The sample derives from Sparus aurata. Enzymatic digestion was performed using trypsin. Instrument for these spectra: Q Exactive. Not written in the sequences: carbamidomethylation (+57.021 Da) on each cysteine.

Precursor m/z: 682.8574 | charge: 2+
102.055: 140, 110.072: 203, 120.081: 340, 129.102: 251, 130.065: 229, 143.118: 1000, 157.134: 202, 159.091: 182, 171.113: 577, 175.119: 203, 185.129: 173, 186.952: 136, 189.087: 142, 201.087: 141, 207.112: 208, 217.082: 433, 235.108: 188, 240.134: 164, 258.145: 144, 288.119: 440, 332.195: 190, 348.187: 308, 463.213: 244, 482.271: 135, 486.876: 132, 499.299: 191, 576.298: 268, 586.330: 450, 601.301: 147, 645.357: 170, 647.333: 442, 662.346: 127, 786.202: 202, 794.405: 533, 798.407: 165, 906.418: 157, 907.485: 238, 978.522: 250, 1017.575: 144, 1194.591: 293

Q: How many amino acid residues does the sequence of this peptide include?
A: 13 residues in total.

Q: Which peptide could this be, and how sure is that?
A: AVSEALFALDSNK - almost certain, 99%

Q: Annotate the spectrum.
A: 143.12 [a2+], 171.11 [b2+], 794.41 [y7+], 647.33 [y6+], 288.12 [internal SEA], 217.08 [internal SE], 120.08 [imm. F], 348.19 [y3+], 1194.59 [y11+], 576.30 [y5+], 129.10 [y1-H2O+], 978.52 [y9+], 463.21 [y4+], 907.49 [y8+], 157.13 [internal AL-CO], 332.20 [internal ALF], 185.13 [internal AL], 240.13 [b3-H2O+], 258.15 [b3+], 189.09 [internal SE-CO], 201.09 [internal EA], 102.06 [imm. E]

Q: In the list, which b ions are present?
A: b2 and b3.